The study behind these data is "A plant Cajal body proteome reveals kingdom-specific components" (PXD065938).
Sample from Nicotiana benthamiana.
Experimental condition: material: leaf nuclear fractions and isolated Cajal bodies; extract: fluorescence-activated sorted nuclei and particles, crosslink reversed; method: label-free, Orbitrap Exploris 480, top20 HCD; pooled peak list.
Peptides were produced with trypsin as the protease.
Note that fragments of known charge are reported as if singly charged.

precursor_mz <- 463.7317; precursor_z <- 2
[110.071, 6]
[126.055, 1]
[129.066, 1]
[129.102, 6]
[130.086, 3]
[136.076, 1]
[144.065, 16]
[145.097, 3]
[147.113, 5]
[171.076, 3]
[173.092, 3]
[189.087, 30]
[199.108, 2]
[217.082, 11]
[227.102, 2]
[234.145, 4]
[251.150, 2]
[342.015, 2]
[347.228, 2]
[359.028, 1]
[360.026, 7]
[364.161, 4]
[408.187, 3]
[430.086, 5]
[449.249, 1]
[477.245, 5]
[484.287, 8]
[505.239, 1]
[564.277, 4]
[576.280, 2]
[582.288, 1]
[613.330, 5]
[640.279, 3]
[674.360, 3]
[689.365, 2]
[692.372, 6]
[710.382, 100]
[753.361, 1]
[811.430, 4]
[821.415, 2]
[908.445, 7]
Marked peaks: 110.071 imm. H | 129.102 y1-H2O | 130.086 y1-NH3 | 147.113 y1 | 189.087 a2 | 199.108 int. TP | 217.082 b2 | 227.102 int. PE | 234.145 y2 | 251.150 int. HL | 347.228 y3 | 364.161 int. PEH | 477.245 int. PEHL | 484.287 y4 | 564.277 int. PEHLS | 613.330 y5 | 692.372 y6-H2O | 710.382 y6 | 811.430 y7
Proposed peptide: DTPEHLSK
Chance of being right: 99%
Elemental formula: C39H63N11O15
Calculated monoisotopic mass: 925.4505 Da
Bonds covered: 7 of 7
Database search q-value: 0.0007
Neutral mass: 925.449 Da
Order not shown by the fragments: none